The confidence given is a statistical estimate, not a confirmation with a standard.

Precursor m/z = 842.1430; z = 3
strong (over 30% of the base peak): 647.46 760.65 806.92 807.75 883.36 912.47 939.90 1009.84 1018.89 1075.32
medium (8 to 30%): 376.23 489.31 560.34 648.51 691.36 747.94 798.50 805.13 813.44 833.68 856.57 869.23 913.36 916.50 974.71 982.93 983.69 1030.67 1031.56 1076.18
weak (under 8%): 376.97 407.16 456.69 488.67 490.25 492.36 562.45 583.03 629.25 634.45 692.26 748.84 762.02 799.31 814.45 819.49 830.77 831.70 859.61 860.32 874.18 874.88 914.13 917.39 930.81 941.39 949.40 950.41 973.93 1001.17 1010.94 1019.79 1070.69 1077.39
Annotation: 376.23: y1, 489.31: y2, 560.34: y3, 647.46: y4, 760.65: y5, 859.61: y6, 916.50: y7, 1030.67: y8, 806.92: y13^2, 856.57: y14^2, 492.36: b2, 813.44: b5, 912.47: b6, 634.45: b9^2, 691.36: b10^2, 747.94: b11^2, 805.13: b12^2, 833.68: b13^2, 883.36: b14^2, 939.90: b15^2, 982.93: b16^2, 1018.89: b17^2, 1075.32: b18^2, 490.25: y2 iso1, 648.51: y4 iso1, 913.36: b6 iso1, 917.39: y7 iso1
Peptide: [TMT6plex]-FDHALVPEENINGVISALK[TMT6plex] [firm, 99%]
Calculated monoisotopic mass: 2523.4103 Da | Error: -1.2 ppm | Explained intensity: 72% | Backbone bonds with an ion: 13 of 18 | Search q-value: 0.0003 | Species: Homo sapiens

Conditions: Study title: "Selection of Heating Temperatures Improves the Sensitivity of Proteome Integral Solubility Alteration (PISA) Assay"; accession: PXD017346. Sample organism: Homo sapiens. Sample conditions: material: cell line lysate. Protease used: trypsin. Fragmentation: CID; instrument: Orbitrap Fusion. Expect fragment mass errors of up to 0.5 m/z.